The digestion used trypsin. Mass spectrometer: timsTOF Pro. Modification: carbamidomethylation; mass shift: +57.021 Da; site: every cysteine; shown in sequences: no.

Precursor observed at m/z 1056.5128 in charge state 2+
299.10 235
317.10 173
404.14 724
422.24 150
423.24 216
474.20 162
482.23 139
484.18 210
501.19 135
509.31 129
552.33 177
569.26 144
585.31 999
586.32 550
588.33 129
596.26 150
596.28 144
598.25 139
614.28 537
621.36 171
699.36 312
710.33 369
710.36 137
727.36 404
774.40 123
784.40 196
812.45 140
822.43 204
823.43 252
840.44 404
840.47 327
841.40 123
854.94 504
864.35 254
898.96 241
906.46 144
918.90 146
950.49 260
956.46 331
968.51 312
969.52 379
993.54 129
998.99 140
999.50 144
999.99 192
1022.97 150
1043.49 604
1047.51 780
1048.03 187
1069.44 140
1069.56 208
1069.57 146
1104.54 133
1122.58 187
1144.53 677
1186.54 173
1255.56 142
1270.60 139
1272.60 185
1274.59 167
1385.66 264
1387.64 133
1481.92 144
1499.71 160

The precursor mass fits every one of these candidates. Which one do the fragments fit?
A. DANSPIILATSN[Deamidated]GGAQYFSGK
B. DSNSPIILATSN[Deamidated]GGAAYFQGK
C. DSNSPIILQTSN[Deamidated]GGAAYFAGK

C (DSNSPIILQTSN[Deamidated]GGAAYFAGK).

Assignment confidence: probable
Annotation: b3-H2O = 299.10, b3 = 317.10, b4 = 404.14, y4 = 422.24, b5-NH3 = 484.18, b5 = 501.19, y5 = 585.31, b6-H2O = 596.26, b6 = 614.28, a7 = 699.36, b7-NH3 = 710.33, y7-NH3 = 710.36, b7 = 727.36, y8 = 784.40, a8 = 812.45, b8-H2O = 822.43, b8-NH3 = 823.43, b8 = 840.44, y9 = 841.40, y17 2+ = 854.94, b9-H2O = 950.49, y10 = 956.46, b9 = 968.51, b9 isotope = 969.52, y20 2+ = 998.99, y11 = 1043.49, p-H2O 2+ = 1047.51, b10 = 1069.56, y12 = 1144.53, y13-NH3 = 1255.56, y13 = 1272.60, b14 = 1385.66